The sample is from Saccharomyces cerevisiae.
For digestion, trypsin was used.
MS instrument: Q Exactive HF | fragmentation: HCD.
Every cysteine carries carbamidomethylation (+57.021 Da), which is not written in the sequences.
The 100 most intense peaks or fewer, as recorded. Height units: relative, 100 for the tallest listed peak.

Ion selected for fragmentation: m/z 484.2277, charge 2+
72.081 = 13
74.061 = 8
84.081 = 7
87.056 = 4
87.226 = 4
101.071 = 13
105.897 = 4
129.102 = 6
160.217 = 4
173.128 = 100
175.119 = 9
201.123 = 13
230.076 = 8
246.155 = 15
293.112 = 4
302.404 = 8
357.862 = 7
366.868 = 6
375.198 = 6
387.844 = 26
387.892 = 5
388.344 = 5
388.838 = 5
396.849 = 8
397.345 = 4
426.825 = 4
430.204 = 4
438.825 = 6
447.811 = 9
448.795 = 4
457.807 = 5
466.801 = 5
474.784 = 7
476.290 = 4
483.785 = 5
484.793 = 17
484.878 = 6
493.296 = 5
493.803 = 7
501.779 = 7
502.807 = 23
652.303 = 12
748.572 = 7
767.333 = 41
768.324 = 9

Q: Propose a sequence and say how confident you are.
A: TVDNYEAR (98%)

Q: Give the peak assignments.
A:
ion	m/z
a2+	173.128
y6+	767.333
y2+	246.155
b2+	201.123
V immonium	72.081
y5+	652.303
y1+	175.119
int(DN)	230.076
a1+	74.061
y3+	375.198
N immonium	87.056
int(YE)	293.112